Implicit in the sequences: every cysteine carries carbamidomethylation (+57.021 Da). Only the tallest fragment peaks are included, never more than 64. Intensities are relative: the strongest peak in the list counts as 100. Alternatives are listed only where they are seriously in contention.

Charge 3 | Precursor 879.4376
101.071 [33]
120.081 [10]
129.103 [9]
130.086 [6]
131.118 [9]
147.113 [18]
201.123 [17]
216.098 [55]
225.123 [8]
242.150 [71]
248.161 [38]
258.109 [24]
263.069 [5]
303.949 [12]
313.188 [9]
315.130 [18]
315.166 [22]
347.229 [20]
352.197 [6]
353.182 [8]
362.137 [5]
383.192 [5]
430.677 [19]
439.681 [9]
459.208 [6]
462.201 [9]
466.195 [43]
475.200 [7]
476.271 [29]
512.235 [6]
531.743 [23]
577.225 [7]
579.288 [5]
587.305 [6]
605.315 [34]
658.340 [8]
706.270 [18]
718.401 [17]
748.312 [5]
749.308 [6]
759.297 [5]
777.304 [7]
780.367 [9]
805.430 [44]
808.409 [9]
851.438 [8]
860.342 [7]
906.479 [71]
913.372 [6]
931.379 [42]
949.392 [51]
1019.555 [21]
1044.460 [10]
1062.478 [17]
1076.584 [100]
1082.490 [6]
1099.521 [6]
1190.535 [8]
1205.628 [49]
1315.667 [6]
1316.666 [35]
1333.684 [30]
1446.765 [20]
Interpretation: SQVM[+15.9949]DEATALQLQEGLTSIEEVTK, 0.99
PTMs: oxidation on M4
Calculated mass: 2635.2898 Da
Cleavages seen: 21 of 23
From protein: Plectin (Plec, Q9QXS1)
Position in protein: 4044-4067
Protein's organism: Mus musculus
Peak annotations: 147.113 [y1]; 248.161 [y2]; 347.229 [y3]; 476.271 [y4]; 605.315 [y5]; 718.401 [y6]; 805.430 [y7]; 906.479 [y8]; 1019.555 [y9]; 1076.584 [y10]; 1205.628 [y11]; 1333.684 [y12]; 1446.765 [y13]; 216.098 [b2]; 315.166 [b3]; 462.201 [b4]; 577.225 [b5]; 706.270 [b6]; 777.304 [b7]; 949.392 [b9]; 1062.478 [b10]; 1190.535 [b11]; 129.103 [y1-H2O]; 130.086 [y1-NH3]; 587.305 [y5-H2O]; 1315.667 [y12-H2O]; 1316.666 [y12-NH3]; 658.340 [y12-H2O^2]; 759.297 [b7-H2O]; 860.342 [b8-H2O]; 931.379 [b9-H2O]; 1044.460 [b10-H2O]; 749.308 [a7]; 201.123 [SI internal]; 242.150 [LQ internal]; 258.109 [QE internal]; 263.069 [M[+15.9949]D internal]; 313.188 [ALQ internal]; 315.130 [QEG internal]; 362.137 [VM[+15.9949]D internal]; 459.208 [SIEE internal]; 101.071 [immonium Q]

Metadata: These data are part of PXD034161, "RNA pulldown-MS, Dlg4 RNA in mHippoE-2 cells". Sample: Mus musculus. Experimental condition: strain: mHippoE-2; material: hippocampal cell line lysate; extract: RNA pulldown, streptavidin-agarose, biotin elution. The protease here was trypsin. Acquisition was done on Q Exactive HF.